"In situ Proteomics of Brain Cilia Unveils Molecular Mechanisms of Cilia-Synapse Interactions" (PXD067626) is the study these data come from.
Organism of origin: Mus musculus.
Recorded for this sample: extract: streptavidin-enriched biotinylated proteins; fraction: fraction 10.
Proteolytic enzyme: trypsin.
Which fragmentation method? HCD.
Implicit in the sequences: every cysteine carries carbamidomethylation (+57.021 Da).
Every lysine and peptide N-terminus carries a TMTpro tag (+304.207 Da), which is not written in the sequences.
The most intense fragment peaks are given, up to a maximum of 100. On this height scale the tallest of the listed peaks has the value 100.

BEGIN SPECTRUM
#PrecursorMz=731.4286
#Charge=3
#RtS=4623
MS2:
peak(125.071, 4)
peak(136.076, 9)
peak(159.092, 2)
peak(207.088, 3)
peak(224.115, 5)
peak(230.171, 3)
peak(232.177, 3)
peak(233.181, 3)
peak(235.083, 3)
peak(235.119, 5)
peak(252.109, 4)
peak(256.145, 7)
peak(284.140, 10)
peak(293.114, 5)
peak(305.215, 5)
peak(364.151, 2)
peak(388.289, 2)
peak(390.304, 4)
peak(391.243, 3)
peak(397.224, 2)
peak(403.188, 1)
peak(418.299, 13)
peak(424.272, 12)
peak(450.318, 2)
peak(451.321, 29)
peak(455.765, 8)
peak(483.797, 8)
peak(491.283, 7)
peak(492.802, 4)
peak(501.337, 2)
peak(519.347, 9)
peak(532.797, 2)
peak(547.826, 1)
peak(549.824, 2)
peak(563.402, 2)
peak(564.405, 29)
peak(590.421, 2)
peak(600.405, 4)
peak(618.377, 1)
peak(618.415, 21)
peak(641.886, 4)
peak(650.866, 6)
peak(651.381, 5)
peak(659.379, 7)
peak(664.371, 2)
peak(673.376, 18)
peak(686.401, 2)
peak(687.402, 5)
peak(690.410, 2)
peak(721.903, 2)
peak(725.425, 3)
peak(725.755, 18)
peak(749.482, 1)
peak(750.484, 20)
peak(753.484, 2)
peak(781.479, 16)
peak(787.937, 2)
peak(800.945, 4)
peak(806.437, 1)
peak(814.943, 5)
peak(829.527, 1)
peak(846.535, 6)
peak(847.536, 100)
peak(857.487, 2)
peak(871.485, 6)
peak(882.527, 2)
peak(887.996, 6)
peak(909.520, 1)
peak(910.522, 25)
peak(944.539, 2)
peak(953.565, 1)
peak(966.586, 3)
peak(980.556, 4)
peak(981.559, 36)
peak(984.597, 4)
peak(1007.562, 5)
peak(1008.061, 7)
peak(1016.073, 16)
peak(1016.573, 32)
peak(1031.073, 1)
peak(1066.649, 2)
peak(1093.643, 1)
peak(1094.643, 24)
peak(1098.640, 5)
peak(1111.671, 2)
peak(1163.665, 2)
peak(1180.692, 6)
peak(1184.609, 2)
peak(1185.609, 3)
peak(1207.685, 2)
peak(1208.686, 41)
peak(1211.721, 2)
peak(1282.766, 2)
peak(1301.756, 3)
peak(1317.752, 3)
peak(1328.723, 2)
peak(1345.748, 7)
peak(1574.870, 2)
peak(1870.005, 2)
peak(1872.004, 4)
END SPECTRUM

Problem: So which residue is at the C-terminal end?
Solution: Lysine, K.

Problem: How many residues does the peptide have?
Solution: Residues: 13.

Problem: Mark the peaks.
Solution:
- y1 +K, 451.321
- y2 +L, 564.405
- y3 +W, 750.484
- y4 +P, 847.536
- y4^2, 424.272
- y5 +H, 984.597
- y5^2, 492.802
- y6 +N, 1098.640
- y6^2, 549.824
- y7 +L, 1211.721
- y8 +A, 1282.766
- y8^2, 641.886
- y10 +YE, 1574.870
- y10^2, 787.937
- y12^2 +TV, 887.996
- b1 +I, 418.299
- b2 +T, 519.347
- b3 +V, 618.415
- b4 +Y, 781.479
- b5 +E, 910.522
- b6 +A, 981.559
- b7 +L, 1094.643
- b8 +N, 1208.686
- b9 +H, 1345.748
- b9^2, 673.376
- b10^2 +P, 721.903
- b11^2 +W, 814.943
- b12^2 +L, 871.485
- y4-H2O, 829.527
- b2-H2O, 501.337
- b3-H2O, 600.405
- b9-NH3, 1328.723
- b9-H2O^2, 664.371
- b11-NH3^2, 806.437
- a1, 390.304
- a3, 590.421
- a4, 753.484
- a5, 882.527
- a6, 953.565
- a7, 1066.649
- a8, 1180.692
- a9, 1317.752
- precursor-H2O^3, 725.425
- precursor-NH3^3, 725.755
- internal NH-CO, 224.115
- internal HP, 235.119
- internal NH, 252.109
- internal PW-CO, 256.145
- internal PW, 284.140
- internal YE, 293.114
- internal YEA, 364.151
- internal PWL, 397.224
- imm(Y), 136.076
- imm(W), 159.092
- intact tag, 305.215

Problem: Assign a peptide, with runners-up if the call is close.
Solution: ITVYEALNHPWLK, probability 99%

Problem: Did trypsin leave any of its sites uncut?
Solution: Zero missed sites.

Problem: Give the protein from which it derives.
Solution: Peripheral plasma membrane protein CASK (Cask, O70589), residues 265 to 277.

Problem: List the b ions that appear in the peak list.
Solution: b1, b2, b3, b4, b5, b6, b7, b8, b9, b10, b11 and b12.

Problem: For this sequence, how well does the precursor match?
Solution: Using the theoretical m/z of 731.4290, one obtains an error of -0.5 ppm.